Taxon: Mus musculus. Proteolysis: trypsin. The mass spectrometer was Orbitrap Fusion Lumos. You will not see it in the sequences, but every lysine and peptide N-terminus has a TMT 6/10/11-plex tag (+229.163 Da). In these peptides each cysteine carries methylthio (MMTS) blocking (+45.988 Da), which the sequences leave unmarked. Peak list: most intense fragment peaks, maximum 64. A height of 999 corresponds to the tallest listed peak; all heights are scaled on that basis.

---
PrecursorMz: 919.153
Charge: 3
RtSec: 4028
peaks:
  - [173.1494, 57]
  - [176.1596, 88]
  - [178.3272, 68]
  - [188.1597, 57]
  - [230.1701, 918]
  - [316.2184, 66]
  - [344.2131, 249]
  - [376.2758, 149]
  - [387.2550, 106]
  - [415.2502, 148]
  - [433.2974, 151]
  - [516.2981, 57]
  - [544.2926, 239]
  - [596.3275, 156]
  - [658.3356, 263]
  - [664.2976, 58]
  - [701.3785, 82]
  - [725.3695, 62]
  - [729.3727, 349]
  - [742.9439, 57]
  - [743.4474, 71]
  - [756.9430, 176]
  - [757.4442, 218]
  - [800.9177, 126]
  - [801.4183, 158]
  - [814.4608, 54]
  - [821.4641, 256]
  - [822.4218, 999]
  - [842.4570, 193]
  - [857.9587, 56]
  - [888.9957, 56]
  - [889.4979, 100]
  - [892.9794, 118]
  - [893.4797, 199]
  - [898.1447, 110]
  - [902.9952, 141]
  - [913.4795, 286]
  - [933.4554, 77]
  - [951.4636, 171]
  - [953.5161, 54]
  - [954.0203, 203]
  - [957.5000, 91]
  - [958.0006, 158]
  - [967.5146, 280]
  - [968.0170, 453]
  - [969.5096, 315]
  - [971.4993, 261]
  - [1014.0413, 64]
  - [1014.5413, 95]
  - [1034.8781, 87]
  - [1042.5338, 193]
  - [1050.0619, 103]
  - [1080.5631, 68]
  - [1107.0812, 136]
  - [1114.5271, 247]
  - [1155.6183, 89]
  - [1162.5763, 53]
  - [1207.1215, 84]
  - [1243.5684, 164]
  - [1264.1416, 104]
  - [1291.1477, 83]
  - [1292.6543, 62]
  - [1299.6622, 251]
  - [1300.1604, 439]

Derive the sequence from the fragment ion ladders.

Given a precursor m/z of 919.153 and a charge of 3+, the neutral mass equals 2754.437 Da.

In the y series, reading runs from the C-terminus and begins at water plus a proton (19.018):
y1 376.2758: +357.2580 = K(+229.16)
y2 433.2974: +57.0216 = G
y3 596.3275: +163.0301 = M(+31.99)
y4 725.3695: +129.0420 = E
y5 822.4218: +97.0523 = P
y6 951.4636: +129.0418 = E
y7 1114.5271: +163.0635 = Y
y8 1243.5684: +129.0413 = E
Difference between MH+ and the last y ion: 1511.88 = residues not identified by this step

From a start of one proton (1.007), the b ions read from the N-terminal end:
b1 344.2131: +343.2058 = N with the terminal +229.16
b2 415.2502: +71.0371 = A
b3 544.2926: +129.0424 = E
b4 658.3356: +114.0430 = N
b5 729.3727: +71.0371 = A
b6 842.4570: +113.0843 = L/I
b7 971.4993: +129.0423 = E
b8 1042.5338: +71.0345 = A
b9 1155.6183: +113.0845 = L/I

The complement of y 1243.5684 lies 357.27 from b 1155.6183: K(+229.16)

NAENAIEALKEYEPEM(diox)GK matches; calculated mass 2754.435 Da. Caveat: nothing in these steps tells L from I.

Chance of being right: 0.90
Peak labels:
- 230.1701: tag ion
- 316.2184: a1
- 344.2131: b1
- 376.2758: y1
- 387.2550: a2
- 415.2502: b2
- 433.2974: y2
- 516.2981: a3
- 544.2926: b3
- 596.3275: y3
- 658.3356: b4
- 701.3785: a5
- 725.3695: y4
- 729.3727: b5
- 756.9430: b10^2
- 757.4442: b10^2+i
- 800.9177: y9^2
- 801.4183: y9^2+i
- 814.4608: a6
- 821.4641: b11^2
- 822.4218: y5
- 842.4570: b6
- 892.9794: y11^2
- 893.4797: y11^2+i
- 902.9952: b12^2
- 913.4795: p-NH3^3
- 933.4554: y6-H2O
- 951.4636: y6
- 957.5000: y12^2
- 958.0006: y12^2+i
- 967.5146: b13^2
- 968.0170: b13^2+i
- 971.4993: b7
- 1014.0413: y13^2
- 1014.5413: a8
- 1042.5338: b8
- 1080.5631: b15^2
- 1114.5271: y7
- 1155.6183: b9
- 1243.5684: y8